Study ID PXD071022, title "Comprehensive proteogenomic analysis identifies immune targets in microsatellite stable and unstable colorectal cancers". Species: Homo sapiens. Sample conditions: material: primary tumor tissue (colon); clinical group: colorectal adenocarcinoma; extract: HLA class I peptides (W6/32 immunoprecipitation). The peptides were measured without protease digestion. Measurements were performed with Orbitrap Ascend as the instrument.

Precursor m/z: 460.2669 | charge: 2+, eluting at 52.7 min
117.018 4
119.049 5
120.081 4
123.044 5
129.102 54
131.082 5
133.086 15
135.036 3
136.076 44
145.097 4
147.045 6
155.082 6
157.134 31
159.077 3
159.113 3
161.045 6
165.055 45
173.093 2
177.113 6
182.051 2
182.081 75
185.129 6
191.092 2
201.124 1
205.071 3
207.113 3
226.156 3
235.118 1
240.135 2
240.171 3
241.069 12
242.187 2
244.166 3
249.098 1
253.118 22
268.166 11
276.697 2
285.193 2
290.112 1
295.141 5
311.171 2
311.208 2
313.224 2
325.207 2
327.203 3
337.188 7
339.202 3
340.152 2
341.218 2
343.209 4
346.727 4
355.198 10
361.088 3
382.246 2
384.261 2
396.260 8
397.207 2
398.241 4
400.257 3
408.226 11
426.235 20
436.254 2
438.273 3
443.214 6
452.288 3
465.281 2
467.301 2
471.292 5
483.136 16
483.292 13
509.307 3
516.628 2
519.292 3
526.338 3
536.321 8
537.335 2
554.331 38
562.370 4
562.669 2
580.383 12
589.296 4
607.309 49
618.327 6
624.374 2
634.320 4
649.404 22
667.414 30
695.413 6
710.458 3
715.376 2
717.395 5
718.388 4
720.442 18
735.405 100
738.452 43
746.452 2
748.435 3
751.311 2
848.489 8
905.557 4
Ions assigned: 182.081 y1, 253.118 y2, 340.152 y3, 607.309 y6, 735.405 y7, 848.489 y8, 185.129 b2, 313.224 b3, 467.301 b5, 580.383 b6, 667.414 b7, 738.452 b8, 589.296 y6-H2O, 717.395 y7-H2O, 562.370 b6-H2O, 649.404 b7-H2O, 325.207 b7-H2O++, 720.442 b8-H2O, 157.134 a2, 710.458 a8, 131.082 int SA-CO, 155.082 int PG, 159.077 int SA, 201.124 int LS, 226.156 int KP, 242.187 int LK, 268.166 int PGL, 355.198 int PGLS, 396.260 int LKPG, 426.235 int PGLSA, 136.076 imm(Y)
Assignment: ALKPGLSAY
Estimated confidence: almost certain
Modified residues: none
Molecular formula: C43H70N10O12
Bond coverage: 7 of 8
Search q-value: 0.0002
Measured neutral mass: 918.519 Da